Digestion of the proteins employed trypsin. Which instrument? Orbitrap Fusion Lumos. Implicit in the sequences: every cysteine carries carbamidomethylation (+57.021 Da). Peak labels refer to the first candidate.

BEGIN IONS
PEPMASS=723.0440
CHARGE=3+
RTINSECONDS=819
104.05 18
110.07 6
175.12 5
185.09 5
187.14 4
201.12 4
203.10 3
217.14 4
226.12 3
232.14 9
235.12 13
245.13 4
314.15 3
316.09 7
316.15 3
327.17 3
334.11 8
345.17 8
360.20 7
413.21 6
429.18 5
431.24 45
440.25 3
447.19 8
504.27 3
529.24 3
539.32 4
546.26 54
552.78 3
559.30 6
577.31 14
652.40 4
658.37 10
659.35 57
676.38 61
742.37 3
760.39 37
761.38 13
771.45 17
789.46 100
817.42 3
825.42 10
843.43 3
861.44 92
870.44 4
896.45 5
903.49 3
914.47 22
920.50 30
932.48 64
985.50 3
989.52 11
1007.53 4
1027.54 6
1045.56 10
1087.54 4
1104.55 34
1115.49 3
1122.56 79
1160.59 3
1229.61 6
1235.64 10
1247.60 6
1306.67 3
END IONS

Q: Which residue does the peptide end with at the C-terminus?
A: R (arginine).

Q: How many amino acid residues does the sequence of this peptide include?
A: 20 residues.

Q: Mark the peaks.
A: 104.05 [immonium M], 110.07 [immonium H], 175.12 [y1], 185.09 [int(TT-H2O)], 203.10 [int(TT)], 217.14 [int(LM-CO)], 226.12 [int(PQ)], 232.14 [y2], 235.12 [b2], 245.13 [int(LM)], 316.09 [int(MSD-H2O)], 316.15 [int(SDL)], 327.17 [int(PQT)], 334.11 [int(MSD)], 345.17 [b3-H2O], 360.20 [y3], 431.24 [y4], 440.25 [int(PQTI)], 447.19 [int(LMSD)], 504.27 [b9(2+)], 529.24 [y5-NH3], 539.32 [int(PQTIV)], 546.26 [y5], 552.78 [b10-H2O(2+)], 559.30 [b5-H2O], 577.31 [b5], 652.40 [int(PQTIVL)], 658.37 [b6-H2O], 659.35 [y6], 676.38 [b6], 760.39 [y7], 771.45 [b7-H2O], 789.46 [b7], 843.43 [y8-H2O], 861.44 [y8], 914.47 [y9-H2O], 920.50 [b8], 932.48 [y9], 989.52 [b9-H2O], 1007.53 [b9], 1027.54 [y10-H2O], 1045.56 [y10], 1104.55 [b10-H2O], 1122.56 [b10], 1160.59 [y11], 1229.61 [y12-H2O], 1235.64 [b11]

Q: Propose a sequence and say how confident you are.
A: HPQTIVLMSDLATTLDAQGR
Probability correct: 0.99

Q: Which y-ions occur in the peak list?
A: y1, y2, y3, y4, y5, y6, y7, y8, y9, y10 and y11.

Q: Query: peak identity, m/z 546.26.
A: m/z 546.26 is y5: the last 5 residues (DAQGR), charge 1+.

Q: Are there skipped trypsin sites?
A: There are none.